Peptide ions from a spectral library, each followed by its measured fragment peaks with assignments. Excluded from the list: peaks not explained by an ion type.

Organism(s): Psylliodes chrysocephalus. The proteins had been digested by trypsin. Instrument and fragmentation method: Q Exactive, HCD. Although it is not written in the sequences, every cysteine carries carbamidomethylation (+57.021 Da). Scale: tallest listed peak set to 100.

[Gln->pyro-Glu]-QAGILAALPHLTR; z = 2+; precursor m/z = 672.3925
(101.07 m/z, 13) Imm-Q
(110.07 m/z, 20) Imm-H
(175.12 m/z, 23) y1
(325.19 m/z, 89) a4
(353.18 m/z, 90) b4
(466.27 m/z, 52) b5
(537.30 m/z, 43) b6
(608.34 m/z, 16) b7
(623.36 m/z, 100) y5
(736.45 m/z, 28) y6
(807.48 m/z, 55) y7
(878.52 m/z, 77) y8
(991.61 m/z, 35) y9
How sure: very high

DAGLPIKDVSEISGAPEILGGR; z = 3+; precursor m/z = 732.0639
(159.08 m/z, 4) a2
(173.13 m/z, 3) int(IS-CO)
(175.12 m/z, 4) y1
(187.07 m/z, 8) b2
(199.07 m/z, 3) int(SE-H2O)
(199.11 m/z, 4) int(PE-CO)
(201.12 m/z, 4) int(IS)
(216.10 m/z, 3) a3
(217.08 m/z, 3) int(SE)
(227.10 m/z, 9) int(PE)
(244.09 m/z, 43) b3
(289.16 m/z, 10) y3
(329.18 m/z, 18) a4
(339.24 m/z, 4) int(PIK)
(340.19 m/z, 5) int(PEI)
(357.18 m/z, 22) b4
(371.22 m/z, 44) y7++
(402.25 m/z, 10) y4
(515.33 m/z, 14) y5
(563.29 m/z, 3) b11++
(640.37 m/z, 4) int(PIKDVS)
(644.38 m/z, 6) y6
(654.35 m/z, 3) b13-H2O++
(723.41 m/z, 3) y7-H2O
(741.43 m/z, 100) y7
(795.43 m/z, 5) y8-NH3
(810.44 m/z, 5) b8
(812.46 m/z, 9) y8
(869.48 m/z, 41) y9
(909.50 m/z, 7) b9
(919.51 m/z, 7) y18++
(956.52 m/z, 47) y10
(978.52 m/z, 3) b10-H2O
(996.54 m/z, 5) b10
(1069.60 m/z, 7) y11
(1097.59 m/z, 8) parent++
(1107.57 m/z, 6) b11-H2O
(1125.58 m/z, 32) b11
(1238.66 m/z, 3) b12
(1285.67 m/z, 3) y13
(1453.75 m/z, 3) b15
How sure: very high

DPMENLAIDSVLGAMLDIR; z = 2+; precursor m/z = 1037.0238
(175.12 m/z, 16) y1
(185.09 m/z, 11) a2
(201.11 m/z, 5) int(PM-CO)
(213.09 m/z, 16) b2
(228.14 m/z, 8) int(NL)
(229.10 m/z, 7) int(PM)
(244.09 m/z, 5) int(EN)
(261.09 m/z, 5) int(ME)
(288.20 m/z, 100) y2
(299.17 m/z, 5) int(NLA)
(326.12 m/z, 10) b3-H2O
(339.16 m/z, 4) int(ENL-H2O)
(344.13 m/z, 19) b3
(357.18 m/z, 6) int(ENL)
(358.14 m/z, 19) int(PME)
(375.13 m/z, 6) int(MEN)
(403.23 m/z, 12) y3
(445.17 m/z, 5) a4
(455.16 m/z, 7) b4-H2O
(472.19 m/z, 15) int(PMEN)
(473.17 m/z, 35) b4
(516.32 m/z, 11) y4
(569.20 m/z, 5) b5-H2O
(570.19 m/z, 13) b5-NH3
(585.27 m/z, 17) int(PMENL)
(587.21 m/z, 39) b5
(647.36 m/z, 18) y5
(656.30 m/z, 9) int(PMENLA)
(672.30 m/z, 16) a6
(683.27 m/z, 14) b6-NH3
(700.30 m/z, 55) b6
(718.39 m/z, 11) y6
(754.31 m/z, 20) b7-NH3
(771.33 m/z, 49) b7
(775.41 m/z, 52) y7
(867.39 m/z, 9) b8-NH3
(884.41 m/z, 14) b8
(888.50 m/z, 45) y8
(987.56 m/z, 12) y9
(1074.60 m/z, 41) y10
(1086.47 m/z, 4) b10
(1189.63 m/z, 82) y11
(1302.71 m/z, 65) y12
(1373.74 m/z, 83) y13
(1486.83 m/z, 20) y14
(1600.88 m/z, 25) y15
(1729.92 m/z, 9) y16
How sure: very high

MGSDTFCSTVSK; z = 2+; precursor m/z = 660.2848
(104.05 m/z, 100) Imm-M
(129.10 m/z, 39) y1-H2O
(130.09 m/z, 12) y1-NH3
(145.06 m/z, 6) int(GS)
(147.11 m/z, 29) y1
(161.07 m/z, 22) a2
(189.07 m/z, 68) b2
(201.12 m/z, 18) int(TV)
(203.07 m/z, 9) int(SD)
(216.13 m/z, 11) y2-H2O
(217.08 m/z, 4) int(DT)
(234.14 m/z, 74) y2
(242.08 m/z, 9) int(GSD-H2O)
(260.09 m/z, 4) int(GSD)
(276.10 m/z, 26) b3
(286.10 m/z, 4) int(SDT-H2O)
(304.11 m/z, 7) int(SDT)
(333.22 m/z, 16) y3
(361.14 m/z, 9) int(GSDT)
(373.12 m/z, 10) b4-H2O
(391.13 m/z, 27) b4
(434.26 m/z, 15) y4
(474.17 m/z, 11) b5-H2O
(492.18 m/z, 9) b5
(513.73 m/z, 7) y9-H2O++
(521.30 m/z, 32) y5
(557.25 m/z, 20) y10-H2O++
(585.76 m/z, 16) y11-H2O++
(681.32 m/z, 69) y6
(828.39 m/z, 67) y7
(929.44 m/z, 45) y8
(1044.46 m/z, 31) y9
(1131.50 m/z, 36) y10
(1170.51 m/z, 10) y11-H2O
(1188.52 m/z, 71) y11
How sure: very high